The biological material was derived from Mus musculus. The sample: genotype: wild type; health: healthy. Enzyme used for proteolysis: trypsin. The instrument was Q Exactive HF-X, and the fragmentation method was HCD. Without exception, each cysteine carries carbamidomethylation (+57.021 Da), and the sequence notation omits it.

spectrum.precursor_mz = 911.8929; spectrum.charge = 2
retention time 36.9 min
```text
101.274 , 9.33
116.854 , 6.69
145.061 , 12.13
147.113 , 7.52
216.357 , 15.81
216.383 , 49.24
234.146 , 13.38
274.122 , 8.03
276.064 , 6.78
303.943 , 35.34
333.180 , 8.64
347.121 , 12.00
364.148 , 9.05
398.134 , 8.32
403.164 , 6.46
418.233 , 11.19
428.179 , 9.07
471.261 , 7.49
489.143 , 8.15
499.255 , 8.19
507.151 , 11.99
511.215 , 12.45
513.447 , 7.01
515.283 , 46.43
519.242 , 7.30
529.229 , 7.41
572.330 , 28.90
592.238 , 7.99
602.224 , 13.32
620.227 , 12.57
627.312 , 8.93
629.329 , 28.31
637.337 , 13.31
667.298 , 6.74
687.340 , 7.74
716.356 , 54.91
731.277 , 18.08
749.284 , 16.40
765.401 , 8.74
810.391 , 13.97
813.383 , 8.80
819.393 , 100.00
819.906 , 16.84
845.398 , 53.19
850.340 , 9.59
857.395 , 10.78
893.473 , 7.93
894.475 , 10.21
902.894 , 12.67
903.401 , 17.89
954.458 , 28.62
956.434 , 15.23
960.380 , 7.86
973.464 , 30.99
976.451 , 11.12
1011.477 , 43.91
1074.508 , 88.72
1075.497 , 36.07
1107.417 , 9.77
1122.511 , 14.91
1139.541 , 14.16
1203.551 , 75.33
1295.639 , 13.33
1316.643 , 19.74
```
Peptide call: SGSDCLETQESGGPPSSK
Conf.: almost certain
Competing matches: none in contention
Mods: only the fixed ones
Intensity explained: 51%
Backbone bonds with an ion: 13 of 17
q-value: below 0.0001
Residues the ladder does not order: S1-G2, S3-D4, P15-S16
Fragment ions:
ion	m/z
y1	147.113
y2	234.146
y4	418.233
y5	515.283
y7	629.329
y8	716.356
y9	845.398
y10	973.464
y11	1074.508
y12	1203.551
y13	1316.643
b2	145.061
b4	347.121
b5	507.151
b6	620.227
b7	749.284
b8	850.340
b10	1107.417
y10-17	956.434
b5-18	489.143
b6-18	602.224
b7-18	731.277
b9-18	960.380
a6	592.238
parent-18(2+)	902.894
CL internal	274.122
DC internal	276.064
CLE internal	403.164
parent-18(2+) 13C	903.401